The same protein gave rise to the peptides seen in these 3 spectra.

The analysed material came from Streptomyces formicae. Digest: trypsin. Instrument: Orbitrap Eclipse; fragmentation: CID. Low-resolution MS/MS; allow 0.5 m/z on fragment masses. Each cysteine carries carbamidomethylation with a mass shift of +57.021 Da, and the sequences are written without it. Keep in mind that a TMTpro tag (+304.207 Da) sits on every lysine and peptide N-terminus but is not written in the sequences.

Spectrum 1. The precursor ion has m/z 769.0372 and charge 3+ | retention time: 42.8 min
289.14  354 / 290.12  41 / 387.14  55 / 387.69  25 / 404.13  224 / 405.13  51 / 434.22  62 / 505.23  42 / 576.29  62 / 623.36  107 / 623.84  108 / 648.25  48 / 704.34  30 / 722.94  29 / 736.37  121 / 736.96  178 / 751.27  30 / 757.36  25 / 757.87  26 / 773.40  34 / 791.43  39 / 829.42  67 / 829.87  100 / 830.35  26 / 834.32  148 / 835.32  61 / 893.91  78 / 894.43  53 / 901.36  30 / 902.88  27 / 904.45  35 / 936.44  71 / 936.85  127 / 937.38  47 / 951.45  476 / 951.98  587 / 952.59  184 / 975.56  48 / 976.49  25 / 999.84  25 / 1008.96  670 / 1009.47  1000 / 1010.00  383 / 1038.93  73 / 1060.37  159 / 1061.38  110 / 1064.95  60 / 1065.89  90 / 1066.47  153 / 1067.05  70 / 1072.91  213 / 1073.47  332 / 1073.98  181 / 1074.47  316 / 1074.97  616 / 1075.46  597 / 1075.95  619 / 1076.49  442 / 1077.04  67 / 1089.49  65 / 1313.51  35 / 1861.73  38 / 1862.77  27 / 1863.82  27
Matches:
1. EAAQSLAGGRPEGEEDDGGR (confidence 99%)
Ions assigned: {"b17^2": 1009.47, "b16^2": 951.45, "y3": 289.14, "y4": 404.13, "y10": 1060.37, "b19^2": 1066.47, "y8": 834.32, "y19^2": 936.85, "b12^2": 736.37, "y10 iso1": 1061.38, "b10^2": 623.84, "b14^2": 829.87, "b15^2": 893.91, "b9": 1089.49, "b3": 576.29, "b1": 434.22, "y8 iso1": 835.32, "y4-17": 387.14, "y4 iso1": 405.13, "y6": 648.25, "b7": 975.56, "b2": 505.23, "b5": 791.43, "b6": 904.45, "y13-17": 1313.51, "b5-18": 773.40, "b4": 704.34, "y15^2": 757.87, "b7 iso1": 976.49}

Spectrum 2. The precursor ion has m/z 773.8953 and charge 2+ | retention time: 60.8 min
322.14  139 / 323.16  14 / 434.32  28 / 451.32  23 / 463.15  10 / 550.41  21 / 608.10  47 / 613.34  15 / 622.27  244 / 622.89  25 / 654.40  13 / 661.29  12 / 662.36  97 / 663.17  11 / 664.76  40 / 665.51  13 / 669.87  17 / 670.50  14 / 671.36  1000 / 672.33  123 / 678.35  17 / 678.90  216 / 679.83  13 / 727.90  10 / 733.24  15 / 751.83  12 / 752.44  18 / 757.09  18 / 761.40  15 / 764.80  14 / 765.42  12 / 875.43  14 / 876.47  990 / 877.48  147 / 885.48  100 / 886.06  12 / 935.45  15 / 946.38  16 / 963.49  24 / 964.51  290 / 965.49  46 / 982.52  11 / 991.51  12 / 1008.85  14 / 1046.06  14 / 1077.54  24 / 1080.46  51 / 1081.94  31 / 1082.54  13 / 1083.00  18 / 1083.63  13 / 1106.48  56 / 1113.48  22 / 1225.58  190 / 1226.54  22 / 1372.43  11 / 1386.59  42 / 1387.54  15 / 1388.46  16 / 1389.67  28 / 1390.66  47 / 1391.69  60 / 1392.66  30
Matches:
1. ELDVDPHDFR (confidence 99%)
Ions assigned: {"y5": 671.36, "b5": 876.47, "b8": 1225.58, "b5 iso1": 877.48, "y2": 322.14, "y5 iso1": 672.33, "y7": 885.48, "b3": 662.36, "b1": 434.32, "b8 iso1": 1226.54, "y9": 1113.48, "b3 iso1": 663.17}

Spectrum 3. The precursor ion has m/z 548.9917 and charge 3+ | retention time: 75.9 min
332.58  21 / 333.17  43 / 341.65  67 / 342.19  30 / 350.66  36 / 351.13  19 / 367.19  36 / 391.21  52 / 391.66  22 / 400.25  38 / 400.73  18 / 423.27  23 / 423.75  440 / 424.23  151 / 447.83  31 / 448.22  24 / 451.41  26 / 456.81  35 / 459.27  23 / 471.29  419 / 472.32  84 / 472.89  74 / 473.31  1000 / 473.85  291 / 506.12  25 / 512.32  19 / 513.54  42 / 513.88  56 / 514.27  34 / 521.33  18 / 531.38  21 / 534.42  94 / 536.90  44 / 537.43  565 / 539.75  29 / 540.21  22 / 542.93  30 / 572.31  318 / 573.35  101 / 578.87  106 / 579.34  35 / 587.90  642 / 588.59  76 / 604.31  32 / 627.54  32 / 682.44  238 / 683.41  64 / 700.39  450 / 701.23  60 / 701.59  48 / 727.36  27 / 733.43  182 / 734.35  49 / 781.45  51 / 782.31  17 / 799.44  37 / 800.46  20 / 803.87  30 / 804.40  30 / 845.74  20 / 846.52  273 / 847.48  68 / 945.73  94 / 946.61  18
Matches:
1. SLVELVQTPAQR (confidence 99%)
Ions assigned: {"b6^2": 473.31, "b8^2": 587.90, "b7^2": 537.43, "y6": 700.39, "b5^2": 423.75, "y4": 471.29, "y5": 572.31, "b5": 846.52, "y6-18": 682.44, "b4": 733.43, "b8-18^2": 578.87, "y5 iso1": 573.35, "b6": 945.73, "y4 iso1": 472.32, "b5 iso1": 847.48, "y6-18 iso1": 683.41, "y6 iso1": 701.23, "b4 iso1": 734.35, "y7^2": 400.25, "y7": 799.44, "y6^2": 350.66, "y8^2": 456.81, "b3": 604.31, "y7 iso1": 800.46, "b6 iso1": 946.61}

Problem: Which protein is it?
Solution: Putative hydrolase (KY5_4448, A0A291QD76).

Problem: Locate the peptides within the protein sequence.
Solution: ELDVDPHDFR (168-177), EAAQSLAGGRPEGEEDDGGR (225-244), SLVELVQTPAQR (245-256).

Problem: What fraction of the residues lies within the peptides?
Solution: Residue count: 42 covered of 373 total (11%).